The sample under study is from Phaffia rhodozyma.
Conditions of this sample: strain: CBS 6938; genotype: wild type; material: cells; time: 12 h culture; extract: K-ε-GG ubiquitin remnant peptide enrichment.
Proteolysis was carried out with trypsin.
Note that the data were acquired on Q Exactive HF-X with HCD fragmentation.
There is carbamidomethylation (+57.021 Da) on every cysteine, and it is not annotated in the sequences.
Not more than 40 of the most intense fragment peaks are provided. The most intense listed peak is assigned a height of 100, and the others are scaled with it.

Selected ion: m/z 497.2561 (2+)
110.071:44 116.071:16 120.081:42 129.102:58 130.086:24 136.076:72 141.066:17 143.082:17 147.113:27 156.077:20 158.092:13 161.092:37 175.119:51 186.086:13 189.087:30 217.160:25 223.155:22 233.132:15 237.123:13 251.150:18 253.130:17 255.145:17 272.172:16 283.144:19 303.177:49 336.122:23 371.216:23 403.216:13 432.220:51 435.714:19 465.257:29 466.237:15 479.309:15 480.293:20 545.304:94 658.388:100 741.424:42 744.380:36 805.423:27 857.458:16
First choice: TSM[+15.9949]LLEQR
Match confidence: firm
Theoretical neutral mass: 992.4961 Da
Error: +1.6 ppm
Matched intensity: 48%
Bond coverage: 6 of 7
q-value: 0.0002
Observed mass: 992.498 Da
Peaks accounted for:
y1: 175.119
y2: 303.177
y3: 432.220
y4: 545.304
y5: 658.388
y6: 805.423
y6 2+: 403.216
b2: 189.087
b3: 336.122
y1-NH3: 158.092
y6-CH4SO: 741.424
y6-CH4SO 2+: 371.216
a2: 161.092
parent-CH4SO 2+: 465.257